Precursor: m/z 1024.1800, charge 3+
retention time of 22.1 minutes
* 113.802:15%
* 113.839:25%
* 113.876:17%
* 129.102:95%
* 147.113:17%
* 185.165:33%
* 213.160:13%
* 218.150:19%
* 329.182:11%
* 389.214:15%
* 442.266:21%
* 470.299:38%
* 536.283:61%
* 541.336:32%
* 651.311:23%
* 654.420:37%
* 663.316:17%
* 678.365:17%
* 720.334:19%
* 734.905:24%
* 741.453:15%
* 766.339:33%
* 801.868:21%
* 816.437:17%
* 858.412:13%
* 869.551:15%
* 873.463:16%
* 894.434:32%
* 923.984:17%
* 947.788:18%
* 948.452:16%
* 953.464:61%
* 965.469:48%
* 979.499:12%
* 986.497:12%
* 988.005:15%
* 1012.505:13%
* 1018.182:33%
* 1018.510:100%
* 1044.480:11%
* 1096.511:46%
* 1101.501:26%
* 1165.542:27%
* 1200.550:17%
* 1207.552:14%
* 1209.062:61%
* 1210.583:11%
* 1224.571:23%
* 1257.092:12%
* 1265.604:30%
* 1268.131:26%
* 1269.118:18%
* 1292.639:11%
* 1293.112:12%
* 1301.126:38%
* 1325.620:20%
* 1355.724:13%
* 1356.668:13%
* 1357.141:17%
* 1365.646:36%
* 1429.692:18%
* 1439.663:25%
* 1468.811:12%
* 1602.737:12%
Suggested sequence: LVKEALSKNNEELYNTQMAKDDFGNAK - firm
Formula: C132H212N36O46S; Calculated mass: 3069.5077 Da; Cleavages seen: 22 of 26; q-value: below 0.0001; Protein match: Cell division protein FtsZ (ftsz2, Q6LX52); Location: 3-29; Protein's organism: Methanococcus maripaludis; Neutral mass: 3069.518 Da; Order not shown by the fragments: L1-V2, N10-E12, G24-N25
Fragment annotation: 129.102 y1-H2O, 147.113 y1, 185.165 a2, 213.160 b2, 218.150 y2, 329.182 internal KEA, 389.214 y4, 442.266 internal KEAL, 470.299 b4, 536.283 y5, 541.336 b5, 651.311 y6, 654.420 b6, 663.316 y12++, 678.365 b12++, 720.334 y13++, 734.905 b13++, 741.453 b7, 766.339 y7, 801.868 y14++, 816.437 b14++, 858.412 y15++, 869.551 b8, 873.463 b15++, 894.434 y8, 923.984 b16++, 948.452 y9-NH3, 953.464 y25+++, 965.469 y9, 979.499 b17-NH3++, 988.005 b17++, 1018.182 prec-H2O+++, 1018.510 prec-NH3+++, 1044.480 y18++, 1096.511 y10, 1101.501 y19++, 1165.542 y20++, 1200.550 y21-NH3++, 1207.552 y11-NH3, 1209.062 y21++, 1224.571 y11, 1257.092 y22-NH3++, 1265.604 y22++, 1268.131 b22++, 1301.126 y23++, 1325.620 y12, 1355.724 b12, 1357.141 y24-NH3++, 1365.646 y24++, 1429.692 y25++, 1439.663 y13, 1468.811 b13, 1602.737 y14

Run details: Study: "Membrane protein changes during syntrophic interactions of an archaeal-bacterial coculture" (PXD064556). Species listed for the study: Nitratidesulfovibrio vulgaris str. Hildenborough and Methanococcus maripaludis S2. Sample conditions: treatment: monoculture; material: whole cells; medium: CCMA medium, anaerobic, 37 °C; time: stationary phase. The digesting enzyme was trypsin. Fragmentation was carried out by HCD, with Orbitrap Exploris 480 as the instrument.